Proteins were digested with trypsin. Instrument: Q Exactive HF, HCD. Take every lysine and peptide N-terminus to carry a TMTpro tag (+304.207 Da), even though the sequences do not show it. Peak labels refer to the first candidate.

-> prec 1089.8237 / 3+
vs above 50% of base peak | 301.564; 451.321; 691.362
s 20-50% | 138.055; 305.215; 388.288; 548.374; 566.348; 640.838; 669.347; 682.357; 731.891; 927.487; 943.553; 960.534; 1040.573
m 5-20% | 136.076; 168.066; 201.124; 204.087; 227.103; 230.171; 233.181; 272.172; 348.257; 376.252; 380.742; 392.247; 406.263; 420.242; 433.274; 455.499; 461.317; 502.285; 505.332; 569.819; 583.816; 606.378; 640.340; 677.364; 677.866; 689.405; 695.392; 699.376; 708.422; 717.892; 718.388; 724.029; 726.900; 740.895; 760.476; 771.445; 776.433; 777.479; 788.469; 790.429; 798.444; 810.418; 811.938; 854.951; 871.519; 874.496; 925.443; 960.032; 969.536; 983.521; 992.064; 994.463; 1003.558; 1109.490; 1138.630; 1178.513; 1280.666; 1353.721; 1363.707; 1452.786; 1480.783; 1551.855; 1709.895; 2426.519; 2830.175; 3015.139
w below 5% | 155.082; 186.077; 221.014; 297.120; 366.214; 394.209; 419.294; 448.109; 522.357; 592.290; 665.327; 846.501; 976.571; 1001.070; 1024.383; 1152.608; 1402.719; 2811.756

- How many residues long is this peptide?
  22 amino acid residues.

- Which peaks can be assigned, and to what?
  451.321 y(1), 566.348 y(2), 695.392 y(3), 810.418 y(4), 925.443 y(5), 461.317 b(1), 689.405 b(3), 788.469 b(4), 1003.558 b(6), 502.285 b(6)^2+, 583.816 b(7)^2+, 1280.666 b(8), 640.838 b(8)^2+, 691.362 b(9)^2+, 1480.783 b(10), 740.895 b(10)^2+, 790.429 b(11)^2+, 854.951 b(12)^2+, 994.463 y(6)-98, 1109.490 y(7)-98, 771.445 b(4)-17, 1363.707 b(9)-18, 682.357 b(9)-18^2+, 731.891 b(10)-18^2+, 760.476 a(4), 1452.786 a(10), 136.076 imm(Y), 305.215 tag ion

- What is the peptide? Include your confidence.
  RNNVTNYNTVVEANS[+79.9663]DS[+79.9663]DDEDK
Probability: 99%
Runners-up: none